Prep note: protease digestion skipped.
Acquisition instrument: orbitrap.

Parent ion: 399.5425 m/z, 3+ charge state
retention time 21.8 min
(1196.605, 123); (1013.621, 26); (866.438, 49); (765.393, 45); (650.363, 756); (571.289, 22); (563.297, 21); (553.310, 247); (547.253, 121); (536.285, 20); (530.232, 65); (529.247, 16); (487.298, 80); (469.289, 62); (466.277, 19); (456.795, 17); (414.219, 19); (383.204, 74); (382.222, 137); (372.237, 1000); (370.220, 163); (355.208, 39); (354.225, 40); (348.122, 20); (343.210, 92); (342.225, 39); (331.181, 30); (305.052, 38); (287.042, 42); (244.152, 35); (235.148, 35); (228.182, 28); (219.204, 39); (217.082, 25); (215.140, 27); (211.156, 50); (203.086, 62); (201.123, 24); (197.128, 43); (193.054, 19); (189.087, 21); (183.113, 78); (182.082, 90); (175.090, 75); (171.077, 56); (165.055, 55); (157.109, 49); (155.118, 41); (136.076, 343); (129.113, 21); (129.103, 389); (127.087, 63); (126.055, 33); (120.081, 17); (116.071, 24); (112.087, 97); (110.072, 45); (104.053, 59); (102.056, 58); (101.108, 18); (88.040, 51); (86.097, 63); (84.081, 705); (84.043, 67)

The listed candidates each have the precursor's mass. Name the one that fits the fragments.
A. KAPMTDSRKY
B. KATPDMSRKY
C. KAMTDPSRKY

Candidate C. Matched b and y fragment ions: 3 for A, 3 for B and 8 for C.

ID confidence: 0.99
Peaks accounted for:
* 84.081 = imm K-17
* 88.040 = imm D
* 101.108 = a1
* 104.053 = imm M
* 112.087 = imm R-17
* 129.113 = imm R
* 136.076 = imm Y
* 182.082 = y1
* 183.113 = b2-17
* 331.181 = b3
* 348.122 = internal MTD
* 354.225 = internal SRK-18
* 372.237 = internal SRK
* 414.219 = b4-18
* 466.277 = y3
* 469.289 = internal PSRK
* 529.247 = b5-18
* 530.232 = b5-17
* 536.285 = y4-17
* 547.253 = b5
* 553.310 = y4
* 650.363 = y5
* 765.393 = y6
* 866.438 = y7
* 1196.605 = prec